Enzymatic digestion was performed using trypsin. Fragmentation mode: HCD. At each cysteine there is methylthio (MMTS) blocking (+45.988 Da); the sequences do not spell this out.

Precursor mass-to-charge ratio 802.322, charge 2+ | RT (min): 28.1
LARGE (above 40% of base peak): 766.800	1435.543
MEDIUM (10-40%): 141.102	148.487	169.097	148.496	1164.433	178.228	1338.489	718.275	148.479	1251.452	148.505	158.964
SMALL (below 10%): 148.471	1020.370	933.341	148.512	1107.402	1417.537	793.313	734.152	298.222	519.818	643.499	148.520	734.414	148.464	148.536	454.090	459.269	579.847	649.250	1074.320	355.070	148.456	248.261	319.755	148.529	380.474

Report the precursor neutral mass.
Applying (m/z − 1.00728) × 2 yields 1602.629 Da.

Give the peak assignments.
141.102 [a2], 169.097 [b2], 718.275 [y15++], 766.800 [y16++], 793.313 [prec-H2O++], 933.341 [y9], 1020.370 [y10], 1107.402 [y11], 1164.433 [y12], 1251.452 [y13], 1338.489 [y14], 1417.537 [y15-H2O], 1435.543 [y15]

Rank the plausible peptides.
APPSSGSSSSSSSCSSR
Probability: 99%
Could also be: -

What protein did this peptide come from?
Splicing factor, arginine/serine-rich 19 (Scaf1, Q5U4C3), residues 760 to 776.

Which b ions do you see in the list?
b2.

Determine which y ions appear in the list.
y9, y10, y11, y12, y13, y14, y15 and y16.